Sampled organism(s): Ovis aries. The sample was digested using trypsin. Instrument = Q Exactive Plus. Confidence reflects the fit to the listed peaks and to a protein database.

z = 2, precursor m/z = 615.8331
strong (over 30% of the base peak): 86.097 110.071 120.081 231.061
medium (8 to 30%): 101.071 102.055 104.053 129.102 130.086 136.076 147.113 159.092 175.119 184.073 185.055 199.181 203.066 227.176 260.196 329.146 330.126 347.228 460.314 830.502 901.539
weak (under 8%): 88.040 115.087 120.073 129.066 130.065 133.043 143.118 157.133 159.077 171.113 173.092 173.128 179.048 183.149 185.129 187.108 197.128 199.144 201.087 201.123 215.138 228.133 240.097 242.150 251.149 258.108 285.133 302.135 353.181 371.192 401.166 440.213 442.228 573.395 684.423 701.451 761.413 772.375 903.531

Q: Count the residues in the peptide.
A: The peptide is 11 residues long.

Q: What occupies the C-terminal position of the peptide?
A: The residue is lysine (K).

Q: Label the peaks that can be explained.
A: 147.113 (y1+); 260.196 (y2+); 347.228 (y3+); 460.314 (y4+); 573.395 (y5+); 701.451 (y6+); 830.502 (y7+); 901.539 (y8+); 231.061 (b2+); 330.126 (b3+); 401.166 (b4+); 129.102 (y1-H2O+); 130.086 (y1-NH3+); 684.423 (y6-NH3+); 88.040 (a1+); 203.066 (a2+); 302.135 (a3+); 143.118 (int. VA-CO); 171.113 (int. VA); 173.092 (int. AE-CO); 173.128 (int. LS-CO); 199.181 (int. LL-CO); 201.087 (int. AE); 201.123 (int. LS); 227.176 (int. LL); 240.097 (int. EQ-H2O); 242.150 (int. QL); 258.108 (int. EQ); 329.146 (int. AEQ); 353.181 (int. EQL-H2O); 371.192 (int. EQL); 442.228 (int. AEQL); 86.097 (immonium L/I); 101.071 (immonium Q); 102.055 (immonium E)

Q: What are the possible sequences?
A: DDVAEQLLSLK - high, 99%

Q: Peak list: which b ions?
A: b2, b3 and b4.

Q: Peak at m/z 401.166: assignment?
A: Identity of m/z 401.166: b4+ - the first 4 residues (DDVA), charge 1+.

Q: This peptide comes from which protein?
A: Maestro heat like repeat family member 1 (MROH1, A0AC11EQJ5), residues 1071 to 1081 (not unique: other genes encoding it, 1).

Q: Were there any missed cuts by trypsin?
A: It has none.